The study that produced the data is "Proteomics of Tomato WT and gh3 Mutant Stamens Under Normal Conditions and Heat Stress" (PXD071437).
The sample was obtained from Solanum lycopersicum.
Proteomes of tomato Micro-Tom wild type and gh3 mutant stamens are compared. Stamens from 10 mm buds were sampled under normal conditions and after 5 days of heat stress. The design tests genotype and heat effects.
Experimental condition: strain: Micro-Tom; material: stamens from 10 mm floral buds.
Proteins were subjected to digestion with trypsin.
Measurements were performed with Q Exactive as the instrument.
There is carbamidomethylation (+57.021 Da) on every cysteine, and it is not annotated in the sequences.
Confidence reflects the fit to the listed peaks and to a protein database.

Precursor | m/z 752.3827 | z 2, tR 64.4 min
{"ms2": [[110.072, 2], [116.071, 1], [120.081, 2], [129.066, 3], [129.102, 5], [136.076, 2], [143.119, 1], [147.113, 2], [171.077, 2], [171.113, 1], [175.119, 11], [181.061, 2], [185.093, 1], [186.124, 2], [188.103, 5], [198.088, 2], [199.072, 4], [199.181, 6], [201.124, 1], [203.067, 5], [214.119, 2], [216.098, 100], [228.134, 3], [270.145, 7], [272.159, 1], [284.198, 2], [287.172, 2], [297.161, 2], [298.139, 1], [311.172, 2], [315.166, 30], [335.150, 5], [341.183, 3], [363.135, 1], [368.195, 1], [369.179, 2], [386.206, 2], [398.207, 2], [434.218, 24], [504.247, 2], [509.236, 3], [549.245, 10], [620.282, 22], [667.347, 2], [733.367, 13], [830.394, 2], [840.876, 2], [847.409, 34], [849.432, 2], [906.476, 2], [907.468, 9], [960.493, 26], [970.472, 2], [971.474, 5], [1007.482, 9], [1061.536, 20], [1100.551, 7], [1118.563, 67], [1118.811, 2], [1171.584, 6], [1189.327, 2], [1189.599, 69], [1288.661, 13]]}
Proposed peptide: TNVAGTLNLADVCR (99%)
PTMs: only the fixed ones; Error: -0.2 ppm; Explained intensity: 84%; Backbone bonds with an ion: 12 of 13; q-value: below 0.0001; Protein: UDP-glucose 4,6-dehydratase (A0A3Q7IBT3); Protein's organism: Solanum lycopersicum
Fragment ions:
129.07  internal AG
143.12  internal VA-CO
171.11  internal VA
175.12  y1
186.12  internal NV-CO
188.10  a2
198.09  b2-H2O
199.07  b2-NH3
214.12  internal NV
216.10  b2
228.13  internal LN
272.16  internal GTL
287.17  a3
298.14  b3-NH3
315.17  b3
335.15  y2
368.20  b4-H2O
369.18  b4-NH3
386.21  b4
434.22  y3
549.25  y4
620.28  y5
733.37  y6
847.41  y7
960.49  y8
1061.54  y9
1100.55  y10-H2O
1118.56  y10
1171.58  y11-H2O
1189.60  y11
1288.66  y12